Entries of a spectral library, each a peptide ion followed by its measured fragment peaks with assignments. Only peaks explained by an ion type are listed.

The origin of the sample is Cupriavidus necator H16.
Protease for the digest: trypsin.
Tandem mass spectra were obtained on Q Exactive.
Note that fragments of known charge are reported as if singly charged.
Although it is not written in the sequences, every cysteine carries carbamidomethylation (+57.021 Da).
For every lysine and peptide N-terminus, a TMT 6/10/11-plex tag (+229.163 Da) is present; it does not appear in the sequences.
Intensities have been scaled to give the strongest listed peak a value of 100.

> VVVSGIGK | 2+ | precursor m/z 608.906
230.1717	100	tag ion
301.2457	24	a1
329.2401	41	b1
337.2096	9	y5-NH3 2+
376.2777	35	y1
400.3144	4	a2
428.3098	29	b2
433.2996	19	y2
527.3776	15	b3
546.3845	5	y3
603.4100	15	y4
614.4104	7	b4
671.4305	11	b5
673.4116	9	y5-NH3
690.4371	26	y5
784.5132	9	b6
789.5059	18	y6
888.5746	20	y7
Estimated probability: 0.99

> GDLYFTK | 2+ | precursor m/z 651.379
120.0816	6	imm(F)
136.0764	9	imm(Y)
230.1714	100	tag ion
259.1982	5	a1
287.1932	16	b1
376.2773	21	y1
402.2203	39	b2
459.3144	8	y2-H2O
477.3251	14	y2
515.3045	54	b3
624.3934	12	y3
678.3668	20	b4
787.4561	10	y4
797.4410	6	a5
825.4360	11	b5
900.5448	15	y5
926.4829	4	b6
1301.7517	98	precursor
Estimated probability: 0.99